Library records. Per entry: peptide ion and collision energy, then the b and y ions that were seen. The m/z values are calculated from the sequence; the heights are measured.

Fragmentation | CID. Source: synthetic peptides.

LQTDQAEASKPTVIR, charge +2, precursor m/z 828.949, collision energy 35
242.150:2 = b2,
288.203:4 = y2,
343.198:3 = b3,
387.271:3 = y3,
400.753:1 = y7^2,
458.225:8 = b4,
488.319:5 = y4,
500.793:3 = y9^2,
536.311:4 = y10^2,
585.372:100 = y5,
586.283:19 = b5,
600.341:20 = y11^2,
635.817:2 = b12^2,
657.320:6 = b6,
657.854:13 = y12^2,
685.352:2 = b13^2,
708.378:52 = y13^2,
713.467:36 = y6,
741.894:3 = b14^2,
772.407:5 = y14^2,
786.363:9 = b7,
800.499:42 = y7,
857.400:6 = b8,
871.536:51 = y8,
944.432:10 = b9,
1000.579:44 = y9,
1071.616:32 = y10,
1072.527:25 = b10,
1169.580:2 = b11,
1199.674:16 = y11,
1314.701:8 = y12,
1369.696:4 = b13,
1415.749:18 = y13,
1482.780:8 = b14

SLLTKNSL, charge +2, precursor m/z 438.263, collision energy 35
201.123:41 = b2,
219.134:2 = y2,
314.207:15 = b3,
329.200:3 = b6^2,
338.205:16 = y6^2,
372.716:2 = b7^2,
415.255:10 = b4,
461.272:8 = y4,
562.320:42 = y5,
657.393:6 = b6,
675.404:100 = y6,
744.425:6 = b7

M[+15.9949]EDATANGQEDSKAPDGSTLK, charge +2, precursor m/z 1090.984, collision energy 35
463.149:6 = b4,
505.298:65 = y5,
620.325:6 = y6,
635.234:3 = b6,
716.849:3 = y14^2,
717.378:100 = y7,
749.277:3 = b7,
773.871:3 = y15^2,
788.415:61 = y8,
809.389:6 = y16^2,
859.913:6 = y17^2,
895.432:74 = y18^2,
916.510:10 = y9,
934.357:3 = b9,
952.945:32 = y19^2,
1003.542:90 = y10,
1017.931:3 = b20^2,
1063.400:6 = b10,
1118.569:16 = y11,
1178.427:35 = b11,
1247.611:16 = y12,
1375.670:3 = y13,
1393.554:13 = b13,
1432.691:19 = y14,
1464.591:32 = b14,
1546.734:16 = y15,
1617.771:13 = y16,
1676.670:35 = b16,
1718.819:6 = y17

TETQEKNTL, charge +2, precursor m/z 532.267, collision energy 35
231.098:16 = b2,
233.150:7 = y2,
332.145:5 = b3,
347.193:2 = y3,
417.222:11 = y7^2,
460.204:5 = b4,
466.720:100 = b8^2,
475.287:12 = y4,
589.246:7 = b5,
604.330:9 = y5,
717.341:4 = b6,
732.389:7 = y6,
831.384:11 = b7,
833.436:40 = y7,
932.432:9 = b8

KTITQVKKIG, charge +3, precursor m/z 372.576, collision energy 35
336.208:2 = b6^2,
343.234:5 = b3,
387.248:7 = y7^2,
444.282:23 = b4,
445.313:9 = y4,
464.303:2 = b8^2,
494.314:100 = y9^2

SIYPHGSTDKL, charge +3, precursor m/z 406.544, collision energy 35
132.102:1 = y1,
201.123:13 = b2,
328.164:10 = b6^2,
364.187:1 = b3,
379.196:24 = y7^2,
427.722:8 = y8^2,
509.254:100 = y9^2,
543.764:2 = b10^2,
565.796:1 = y10^2

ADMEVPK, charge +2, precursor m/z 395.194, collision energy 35
147.113:3 = y1,
187.071:33 = b2,
244.166:39 = y2,
302.162:10 = y5^2,
318.112:5 = b3,
343.234:17 = y3,
359.676:3 = y6^2,
447.154:6 = b4,
472.277:22 = y4,
546.223:22 = b5,
603.317:100 = y5,
643.276:3 = b6,
718.344:10 = y6

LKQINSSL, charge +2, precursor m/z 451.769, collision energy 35
132.102:7 = y1,
219.134:20 = y2,
242.186:40 = b2,
306.166:30 = y3,
342.706:3 = b6^2,
370.245:14 = b3,
386.222:24 = b7^2,
395.227:25 = y7^2,
420.209:86 = y4,
483.329:100 = b4,
533.293:9 = y5,
597.372:40 = b5,
661.352:66 = y6,
684.404:17 = b6,
771.436:40 = b7,
789.446:11 = y7

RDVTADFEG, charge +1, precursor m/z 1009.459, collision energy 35
543.289:5 = b5,
658.315:100 = b6,
805.384:4 = b7,
934.427:24 = b8

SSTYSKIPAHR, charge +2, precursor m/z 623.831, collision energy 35
175.071:1 = b2,
312.178:2 = y2,
361.227:2 = y6^2,
383.215:2 = y3,
384.200:1 = b7^2,
404.743:3 = y7^2,
432.727:2 = b8^2,
439.182:2 = b4,
480.268:100 = y4,
486.275:15 = y8^2,
526.214:5 = b5,
536.775:25 = b10^2,
580.315:4 = y10^2,
593.352:57 = y5,
654.309:9 = b6,
721.447:19 = y6,
767.393:38 = b7,
808.479:22 = y7,
864.446:2 = b8,
935.483:2 = b9,
971.542:6 = y8,
1072.542:13 = b10

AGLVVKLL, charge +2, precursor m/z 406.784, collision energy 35
129.066:3 = b2,
132.102:7 = y1,
242.150:34 = b3,
245.186:9 = y2,
341.218:50 = b4,
342.755:47 = y6^2,
371.265:2 = y7^2,
373.281:18 = y3,
440.287:17 = b5,
472.349:100 = y4,
568.382:8 = b6,
571.418:66 = y5,
681.466:29 = b7,
684.502:6 = y6,
741.523:3 = y7

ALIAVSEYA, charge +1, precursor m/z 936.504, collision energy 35
369.250:3 = b4,
468.318:11 = b5,
555.350:4 = b6,
568.261:6 = y5,
639.298:7 = y6,
684.393:24 = b7,
752.383:4 = y7,
847.456:100 = b8,
865.467:8 = y8

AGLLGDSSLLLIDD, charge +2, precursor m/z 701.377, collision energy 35
249.072:29 = y2,
355.234:3 = b4,
362.156:20 = y3,
475.240:23 = y4,
527.282:8 = b6,
588.324:30 = y5,
614.314:8 = b7,
788.440:4 = y7,
814.430:18 = b9,
875.472:5 = y8,
927.515:44 = b10,
990.499:3 = y9,
1040.599:54 = b11,
1047.520:4 = y10,
1153.683:100 = b12,
1160.604:3 = y11,
1268.710:1 = b13

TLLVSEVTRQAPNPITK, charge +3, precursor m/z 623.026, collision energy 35
215.139:11 = b2,
328.223:9 = b3,
335.200:3 = y6^2,
370.719:2 = y7^2,
427.292:5 = b4,
458.297:2 = y4,
500.295:13 = b9^2,
512.799:8 = y9^2,
514.324:2 = b5,
563.322:6 = y10^2,
564.325:28 = b10^2,
572.340:3 = y5,
599.843:52 = b11^2,
612.857:3 = y11^2,
669.393:36 = y6,
677.378:5 = y12^2,
705.391:2 = b13^2,
720.894:26 = y13^2,
740.430:5 = y7,
742.435:2 = b7,
753.917:1 = b14^2,
770.428:34 = y14^2,
810.459:2 = b15^2,
826.970:100 = y15^2,
843.482:2 = b8,
860.983:5 = b16^2,
868.489:6 = y8,
999.583:2 = b9,
1198.679:2 = b11